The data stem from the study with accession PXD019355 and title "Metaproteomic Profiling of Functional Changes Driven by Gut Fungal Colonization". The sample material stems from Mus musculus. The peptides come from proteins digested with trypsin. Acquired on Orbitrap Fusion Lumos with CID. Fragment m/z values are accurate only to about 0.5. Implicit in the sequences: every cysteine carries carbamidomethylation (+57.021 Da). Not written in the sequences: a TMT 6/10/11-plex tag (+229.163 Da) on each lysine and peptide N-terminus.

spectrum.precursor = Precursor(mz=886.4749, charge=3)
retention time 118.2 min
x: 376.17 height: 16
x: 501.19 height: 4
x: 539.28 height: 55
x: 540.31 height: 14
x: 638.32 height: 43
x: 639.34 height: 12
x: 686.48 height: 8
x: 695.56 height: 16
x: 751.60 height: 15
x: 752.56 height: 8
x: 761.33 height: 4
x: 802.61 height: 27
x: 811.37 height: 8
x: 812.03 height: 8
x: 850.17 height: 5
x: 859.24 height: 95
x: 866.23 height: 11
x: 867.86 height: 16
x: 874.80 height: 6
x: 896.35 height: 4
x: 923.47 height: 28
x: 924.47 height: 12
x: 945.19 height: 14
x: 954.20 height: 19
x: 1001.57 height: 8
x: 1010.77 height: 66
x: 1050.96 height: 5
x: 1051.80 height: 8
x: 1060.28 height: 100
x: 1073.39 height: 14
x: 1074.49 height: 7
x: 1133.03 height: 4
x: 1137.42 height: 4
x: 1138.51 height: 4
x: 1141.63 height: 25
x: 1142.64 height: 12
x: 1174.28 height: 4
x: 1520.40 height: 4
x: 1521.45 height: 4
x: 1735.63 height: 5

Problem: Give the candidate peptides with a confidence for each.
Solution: {"TELNGDTITNTMTLGDIVYK": 0.99}

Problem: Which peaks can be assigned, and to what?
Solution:
376.17	y1
539.28	y2
638.32	y3
751.60	y4
866.23	y5
923.47	y6
1137.42	y8
859.24	b6
1073.39	b8
695.56	b11^2
761.33	b12^2
811.37	b13^2
867.86	b14^2
896.35	b15^2
954.20	b16^2
1010.77	b17^2
1060.28	b18^2
1141.63	b19^2
686.48	b11-H2O^2
802.61	b13-H2O^2
945.19	b16-H2O^2
1001.57	b17-H2O^2
1050.96	b18-H2O^2
540.31	y2 13C
639.34	y3 13C
752.56	y4 13C
924.47	y6 13C
1074.49	b8 13C

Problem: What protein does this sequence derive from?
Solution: Fatty acid-binding protein, liver (Fabp1, P12710), residues 102 to 121.

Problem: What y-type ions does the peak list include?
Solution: y1, y2, y3, y4, y5, y6 and y8.